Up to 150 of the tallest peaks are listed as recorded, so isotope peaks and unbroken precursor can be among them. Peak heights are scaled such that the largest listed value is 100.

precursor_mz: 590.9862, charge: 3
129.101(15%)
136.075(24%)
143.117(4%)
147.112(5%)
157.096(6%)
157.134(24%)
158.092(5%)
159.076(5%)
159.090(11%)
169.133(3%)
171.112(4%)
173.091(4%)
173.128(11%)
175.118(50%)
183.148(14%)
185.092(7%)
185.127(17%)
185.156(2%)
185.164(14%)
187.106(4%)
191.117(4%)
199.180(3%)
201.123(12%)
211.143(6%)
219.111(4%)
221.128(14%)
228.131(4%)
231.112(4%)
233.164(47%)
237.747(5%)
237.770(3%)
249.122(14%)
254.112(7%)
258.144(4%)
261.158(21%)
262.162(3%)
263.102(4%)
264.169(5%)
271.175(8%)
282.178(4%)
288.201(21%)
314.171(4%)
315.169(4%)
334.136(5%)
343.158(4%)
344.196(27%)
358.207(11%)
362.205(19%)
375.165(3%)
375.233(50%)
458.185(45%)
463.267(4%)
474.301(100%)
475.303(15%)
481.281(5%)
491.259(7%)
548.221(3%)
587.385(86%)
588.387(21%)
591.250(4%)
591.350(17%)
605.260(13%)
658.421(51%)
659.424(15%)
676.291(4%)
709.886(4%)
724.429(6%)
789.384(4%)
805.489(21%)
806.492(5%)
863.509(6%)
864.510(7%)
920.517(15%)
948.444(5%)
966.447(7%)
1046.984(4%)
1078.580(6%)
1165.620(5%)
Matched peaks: 175.12: y1 | 288.20: y2 | 375.23: y3 | 474.30: y4 | 587.39: y5 | 658.42: y6 | 805.49: y7 | 920.52: y8 | 1078.58: y10 | 1165.62: y11 | 261.16: b2 | 362.21: b3 | 966.45: b9 | 158.09: y1-NH3 | 271.18: y2-NH3 | 358.21: y3-NH3 | 344.20: b3-H2O | 491.26: b4-H2O | 948.44: b9-H2O | 233.16: a2 | 157.10: internal-PS-CO | 157.13: internal-AI-CO | 159.08: internal-SA | 173.13: internal-SI-CO | 185.09: internal-PS | 185.13: internal-AI | 187.11: internal-VS | 191.12: internal-FA-CO | 201.12: internal-SI | 219.11: internal-FA | 221.13: internal-FT-CO | 231.11: internal-FT-H2O | 249.12: internal-FT | 263.10: internal-DF | 334.14: internal-ADF | 343.16: internal-PSSA | 458.19: internal-PSSAD | 262.16: b2 isotope | 475.30: y4 isotope | 588.39: y5 isotope | 659.42: y6 isotope | 806.49: y7 isotope
Peptide: LFTFPSSADFAIVSIR
Match probability: 0.99
PTMs: none
Elemental formula: C84H127N19O23
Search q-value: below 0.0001
Protein match: Uncharacterized protein (PTTT1_LOCUS45452, A0A8J9X7E8)
Protein's organism: Phaeodactylum tricornutum
Measured neutral mass: 1769.937 Da
Residues whose order the peaks leave open: L1-F2, F4-P5, S7-A8

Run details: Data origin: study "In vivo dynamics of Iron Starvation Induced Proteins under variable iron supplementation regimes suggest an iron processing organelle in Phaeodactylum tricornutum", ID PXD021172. Origin (species): Phaeodactylum tricornutum. Recorded for this sample: material: cells. Digestion enzyme: trypsin. Mass spectrometer used: Q Exactive Plus.